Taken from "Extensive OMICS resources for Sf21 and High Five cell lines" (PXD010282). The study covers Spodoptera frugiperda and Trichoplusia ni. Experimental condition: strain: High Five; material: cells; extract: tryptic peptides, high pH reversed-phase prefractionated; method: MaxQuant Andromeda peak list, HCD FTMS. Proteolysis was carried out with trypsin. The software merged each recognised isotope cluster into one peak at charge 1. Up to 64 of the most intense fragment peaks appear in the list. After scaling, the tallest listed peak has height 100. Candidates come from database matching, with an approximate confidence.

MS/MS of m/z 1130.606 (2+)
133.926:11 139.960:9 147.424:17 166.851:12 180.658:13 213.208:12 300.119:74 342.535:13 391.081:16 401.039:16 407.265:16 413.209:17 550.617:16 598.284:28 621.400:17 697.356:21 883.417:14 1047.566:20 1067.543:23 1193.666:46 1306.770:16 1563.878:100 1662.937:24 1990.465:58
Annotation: 407.27 y3 | 621.40 y5 | 1193.67 y10 | 1306.77 y11 | 1563.88 y14 | 1662.94 y15 | 300.12 b3 | 413.21 b4 | 598.28 b6 | 697.36 b7 | 883.42 b9 | 1067.54 b11
Potential peptides:
  PSDLGQVGEAIITKDDTLFLK (confidence 90%)
PTMs: none
Elemental formula: C101H166N24O34
Theoretical neutral mass: 2259.1998 Da
Cleavages seen: 9 of 20
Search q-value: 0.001
Cleavage: one end was not made by the enzyme
Residues whose order the peaks leave open: P1-D3, G5-Q6, G8-E9, I12-D16, T17-L18, F19-K21